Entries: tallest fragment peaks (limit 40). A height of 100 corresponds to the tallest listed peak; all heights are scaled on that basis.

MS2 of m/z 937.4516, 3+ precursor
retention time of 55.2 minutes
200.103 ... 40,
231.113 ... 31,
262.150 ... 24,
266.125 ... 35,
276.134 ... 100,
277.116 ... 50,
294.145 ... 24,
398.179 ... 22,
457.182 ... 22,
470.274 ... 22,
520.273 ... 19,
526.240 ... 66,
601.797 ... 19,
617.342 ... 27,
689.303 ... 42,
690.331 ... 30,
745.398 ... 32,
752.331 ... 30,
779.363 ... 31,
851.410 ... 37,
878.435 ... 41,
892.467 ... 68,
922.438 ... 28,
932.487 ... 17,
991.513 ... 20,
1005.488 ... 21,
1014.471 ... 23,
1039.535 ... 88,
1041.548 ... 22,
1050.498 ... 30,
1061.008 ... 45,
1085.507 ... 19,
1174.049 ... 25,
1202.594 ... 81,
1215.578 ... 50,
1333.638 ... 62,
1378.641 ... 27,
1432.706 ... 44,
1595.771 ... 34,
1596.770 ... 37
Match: KGGQVFQFFYMVYPYHQPEVAQF
Confidence in the match: 99%
Modified residues: none
Elemental formula: C137H184N30O33S
Bonds covered: 12 of 22
Taxon: Drosophila melanogaster
Measured neutral mass: 2809.333 Da
Peptide ends: one end was not made by the enzyme
Order not fixed by the main ion series: K1-V5, P14-Q17, P18-E19, V20-A21, Q22-F23
Peak annotations: [(276.134, "y2-H2O"), (1039.535, "b9"), (1202.594, "b10"), (892.467, "b8"), (526.240, "int(PYHQ)"), (1333.638, "b11"), (1215.578, "y10"), (277.116, "y2-NH3"), (1061.008, "b17++"), (1432.706, "b12"), (200.103, "int(AQ)"), (1596.770, "b13 isotope"), (266.125, "int(HQ)"), (1595.771, "b13"), (745.398, "b7"), (752.331, "int(PYHQPE)"), (617.342, "b6"), (1378.641, "y11"), (1174.049, "b19++"), (294.145, "y2"), (398.179, "int(PYH)"), (470.274, "b5"), (520.273, "b9++")]

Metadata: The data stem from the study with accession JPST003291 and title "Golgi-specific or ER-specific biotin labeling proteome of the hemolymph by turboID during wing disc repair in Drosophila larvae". Sample source (organism): Drosophila melanogaster. The study asks which fat body-derived humoral proteins, secreted through the Golgi, support wing imaginal disc repair in Drosophila larvae. Golgi-targeted (Mgat2-V5-TurboID), ER-targeted (BirA*G3-ER) or cytosolic (V5-TurboID) biotin ligases were expressed in the fat body. Biotinylated hemolymph proteins were profiled at 0 h and 6 h after genetic wing disc ablation, or without ablation, in three biological replicates. Experimental condition: material: larval hemolymph; genotype: fat body Mgat2-V5-TurboID (Golgi-targeted); treatment: wing disc ablation. Proteolytic enzyme: trypsin. Fragmentation: HCD; instrument: Q Exactive.